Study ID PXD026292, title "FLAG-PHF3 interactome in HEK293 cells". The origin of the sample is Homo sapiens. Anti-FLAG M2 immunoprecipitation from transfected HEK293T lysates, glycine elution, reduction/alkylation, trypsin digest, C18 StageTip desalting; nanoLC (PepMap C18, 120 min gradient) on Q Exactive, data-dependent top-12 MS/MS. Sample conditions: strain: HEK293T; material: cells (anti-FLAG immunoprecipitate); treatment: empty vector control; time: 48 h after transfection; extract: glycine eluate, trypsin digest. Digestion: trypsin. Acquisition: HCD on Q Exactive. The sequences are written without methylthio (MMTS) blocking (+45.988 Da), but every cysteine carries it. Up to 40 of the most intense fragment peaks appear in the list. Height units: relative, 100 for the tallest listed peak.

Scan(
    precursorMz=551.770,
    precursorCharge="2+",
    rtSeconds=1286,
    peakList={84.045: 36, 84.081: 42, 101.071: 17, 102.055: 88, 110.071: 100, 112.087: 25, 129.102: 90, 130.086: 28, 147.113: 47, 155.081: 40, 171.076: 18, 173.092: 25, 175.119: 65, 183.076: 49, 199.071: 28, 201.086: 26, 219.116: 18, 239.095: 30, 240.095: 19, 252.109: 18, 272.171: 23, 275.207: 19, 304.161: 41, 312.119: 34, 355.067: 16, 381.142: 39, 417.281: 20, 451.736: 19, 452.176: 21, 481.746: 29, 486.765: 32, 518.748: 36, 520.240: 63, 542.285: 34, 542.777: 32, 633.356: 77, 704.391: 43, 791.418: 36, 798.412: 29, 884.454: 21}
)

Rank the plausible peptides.
(pyro)-QAESASEAAKK
Estimated probability: 0.99

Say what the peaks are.
84.045 a1; 84.081 imm(K-NH3); 101.071 imm(Q); 102.055 imm(E); 129.102 y1-H2O; 130.086 y1-NH3; 147.113 y1; 155.081 a2; 183.076 b2; 275.207 y2; 312.119 b3; 381.142 b4-H2O; 417.281 y4; 451.736 y9-H2O 2+; 452.176 b5-H2O; 633.356 y6; 704.391 y7; 791.418 y8

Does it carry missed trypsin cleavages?
Yes; the enzyme missed 1, after K10.

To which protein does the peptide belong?
B-cell receptor-associated protein 31 (BCAP31, P51572), residues 139 to 149.

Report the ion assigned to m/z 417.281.
Ion y4 is the peak at m/z 417.281: the last 4 residues (AAKK), charge 1+.